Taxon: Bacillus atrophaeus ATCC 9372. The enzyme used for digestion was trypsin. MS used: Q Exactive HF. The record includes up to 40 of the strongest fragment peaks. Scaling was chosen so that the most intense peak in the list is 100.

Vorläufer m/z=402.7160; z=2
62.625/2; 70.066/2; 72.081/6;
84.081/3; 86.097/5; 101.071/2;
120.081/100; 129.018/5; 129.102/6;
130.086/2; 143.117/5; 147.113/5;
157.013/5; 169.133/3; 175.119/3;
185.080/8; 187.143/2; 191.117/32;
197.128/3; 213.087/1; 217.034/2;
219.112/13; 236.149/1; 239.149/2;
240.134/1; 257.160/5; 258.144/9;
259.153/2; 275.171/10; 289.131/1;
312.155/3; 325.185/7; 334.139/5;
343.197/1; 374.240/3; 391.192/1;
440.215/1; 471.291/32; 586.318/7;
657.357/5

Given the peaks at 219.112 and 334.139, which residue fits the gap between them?
The interval measures 115.027 and matches aspartate (D), residue mass 115.027.

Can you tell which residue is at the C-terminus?
Lysine [K].

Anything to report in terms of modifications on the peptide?
Negative.

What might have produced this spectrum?
FADPVQK, near certain, 99%

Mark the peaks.
ion	m/z
y1	147.113
y2	275.171
y3	374.240
y4	471.291
y4++	236.149
y5	586.318
y6	657.357
b2	219.112
b3	334.139
y1-H2O	129.102
y1-NH3	130.086
y2-H2O	257.160
y2-NH3	258.144
a2	191.117
PV-CO internal	169.133
PV internal	197.128
DP internal	213.087
DPV internal	312.155
PVQ internal	325.185
DPVQ internal	440.215
imm P	70.066
imm V	72.081
imm K-NH3	84.081
imm Q	101.071
imm F	120.081

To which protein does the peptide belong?
Glucose-1-dehydrogenase (BATR1942_20675, A0ABM5M4J9), residues 200 to 206.

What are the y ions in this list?
y1, y2, y3, y4, y5 and y6.

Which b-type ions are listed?
b2 and b3.